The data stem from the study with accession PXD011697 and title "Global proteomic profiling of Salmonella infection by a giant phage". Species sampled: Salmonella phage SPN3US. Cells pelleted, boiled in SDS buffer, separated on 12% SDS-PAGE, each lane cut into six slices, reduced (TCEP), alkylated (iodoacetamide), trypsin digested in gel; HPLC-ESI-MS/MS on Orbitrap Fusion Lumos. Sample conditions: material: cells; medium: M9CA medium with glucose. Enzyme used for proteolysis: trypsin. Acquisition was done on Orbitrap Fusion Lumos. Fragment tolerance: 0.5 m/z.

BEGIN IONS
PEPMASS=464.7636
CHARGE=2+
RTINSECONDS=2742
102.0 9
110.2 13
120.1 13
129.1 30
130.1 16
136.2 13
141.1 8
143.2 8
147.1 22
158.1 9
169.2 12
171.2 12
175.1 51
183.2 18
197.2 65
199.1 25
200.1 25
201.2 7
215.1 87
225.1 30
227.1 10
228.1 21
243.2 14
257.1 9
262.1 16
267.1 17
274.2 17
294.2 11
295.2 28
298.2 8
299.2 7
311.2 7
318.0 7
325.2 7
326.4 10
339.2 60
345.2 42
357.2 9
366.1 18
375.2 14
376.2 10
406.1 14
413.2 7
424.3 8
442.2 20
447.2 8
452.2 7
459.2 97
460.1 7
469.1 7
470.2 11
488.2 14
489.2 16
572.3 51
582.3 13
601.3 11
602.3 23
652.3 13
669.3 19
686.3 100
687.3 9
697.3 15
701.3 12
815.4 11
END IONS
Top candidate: ELNLNAVR - 99%
Mods: none; Formula: C39H69N13O13; Calculated mass: 927.5138 Da; Precursor mass error: -1.2 ppm; Cleavages seen: 6 of 7; Order not shown by the fragments: E1-L2
Ions assigned: y1 at 175.1, y2 at 274.2, y3 at 345.2, y4 at 459.2, y5 at 572.3, y6 at 686.3, b2 at 243.2, b3 at 357.2, b4 at 470.2, y1-NH3 at 158.1, y2-NH3 at 257.1, y6-NH3 at 669.3, b2-H2O at 225.1, b3-H2O at 339.2, b4-H2O at 452.2, a1 at 102.0, a2 at 215.1, y4-NH3 or a4 at 442.2, y4 iso1 at 460.1, y6 iso1 at 687.3